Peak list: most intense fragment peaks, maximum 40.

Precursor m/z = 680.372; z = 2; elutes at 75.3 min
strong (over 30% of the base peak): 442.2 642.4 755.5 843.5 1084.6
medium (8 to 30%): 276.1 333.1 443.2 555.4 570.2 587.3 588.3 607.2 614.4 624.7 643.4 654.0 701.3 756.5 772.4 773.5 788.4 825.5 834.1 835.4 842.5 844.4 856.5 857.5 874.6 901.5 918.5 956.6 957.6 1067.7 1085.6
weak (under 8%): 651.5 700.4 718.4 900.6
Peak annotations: y4 = 442.2, y5 = 555.4, y6 = 642.4, y7 = 755.5, y8 = 842.5, y9 = 956.6, y11 = 1084.6, b2 = 276.1, b3 = 333.1, b7 = 718.4, b9 = 918.5, b6-H2O = 587.3, b6-NH3 = 588.3, b7-H2O = 700.4, b7-NH3 = 701.3, b8-NH3 = 788.4, b9-H2O = 900.6, b9-NH3 = 901.5, y4 M+1 = 443.2, y6 M+1 = 643.4, y7 M+1 = 756.5, y9 M+1 = 957.6, y11 M+1 = 1085.6
Assignment: FQGANSISLPGLR - near certain, 99%
Chemical formula: C60H98N18O18; Theoretical neutral mass: 1358.7306 Da; Share of listed intensity explained: 73%; Cleavages seen: 8 of 12; Observed mass: 1358.729 Da; Order not shown by the fragments: F1-Q2, P10-R13

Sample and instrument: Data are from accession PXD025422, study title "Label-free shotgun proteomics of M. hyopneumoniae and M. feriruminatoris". Organisms in this study: Mesomycoplasma hyopneumoniae 232 and Mycoplasma feriruminatoris. Sample conditions: strain: 232; material: cells; medium: Hayflick medium without glucose with 0.5% sodium pyruvate; time: 48 h growth. The peptides result from digestion with trypsin. Instrument: LTQ Orbitrap Velos; fragmentation: CID. Low-resolution MS/MS; allow 0.5 m/z on fragment masses.